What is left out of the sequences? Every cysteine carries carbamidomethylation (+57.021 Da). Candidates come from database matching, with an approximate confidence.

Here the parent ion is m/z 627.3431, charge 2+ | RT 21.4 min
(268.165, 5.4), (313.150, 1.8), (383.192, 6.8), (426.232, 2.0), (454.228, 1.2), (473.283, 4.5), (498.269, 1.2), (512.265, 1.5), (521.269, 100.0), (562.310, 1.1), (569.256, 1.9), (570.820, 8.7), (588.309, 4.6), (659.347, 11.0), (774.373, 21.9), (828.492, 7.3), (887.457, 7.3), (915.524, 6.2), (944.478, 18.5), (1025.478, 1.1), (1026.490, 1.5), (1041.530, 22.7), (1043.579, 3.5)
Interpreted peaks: [(473.28, "y(4)"), (588.31, "y(5) +D"), (659.35, "y(6) +A"), (774.37, "y(7) +D"), (887.46, "y(8) +I"), (944.48, "y(9) +G"), (1041.53, "y(10) +P"), (521.27, "y(10)++"), (512.27, "y(10)-H2O++"), (268.17, "int PGI"), (383.19, "int PGID"), (454.23, "int PGIDA"), (569.26, "int PGIDAD")]
Proposed peptides:
#1 LVPGIDADNLAR	99%
Elemental formula: C54H92N16O18
Theoretical neutral mass: 1252.6776 Da
Precursor error: -4.7 ppm
Intensity explained: 86%
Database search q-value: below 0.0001
Neutral mass: 1252.672 Da
Residues whose order the peaks leave open: L1-V2, N9-R12
Likely interfering peptide: LPQSPTALGLTR (2+, m/z 627.37): b(4) 426.23, y(8) 828.49, y(9) 915.52, y(10) 1043.58

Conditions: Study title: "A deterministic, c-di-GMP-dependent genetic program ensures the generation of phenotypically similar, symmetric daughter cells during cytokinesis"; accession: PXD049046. The sample is from Myxococcus xanthus. The study asks how the diguanylate cyclase DmxA is recruited to the cell division site in Myxococcus xanthus and how its cytokinesis-timed c-di-GMP burst yields phenotypically similar daughter cells. Proximity labelling with miniTurbo-tagged baits (DmxA, FtsK) versus an sfGFP-miniTurbo control was used in cephalexin-treated cells to find divisome partners. Recorded for this sample: material: cells; treatment: biotin 100 µM and cephalexin 35 µg/ml; time: 4 h; medium: 1% CTT liquid medium; extract: streptavidin enrichment of biotinylated proteins, on-bead tryptic digest. The sample was digested using trypsin. Recorded with HCD fragmentation (instrument: Orbitrap Exploris 480).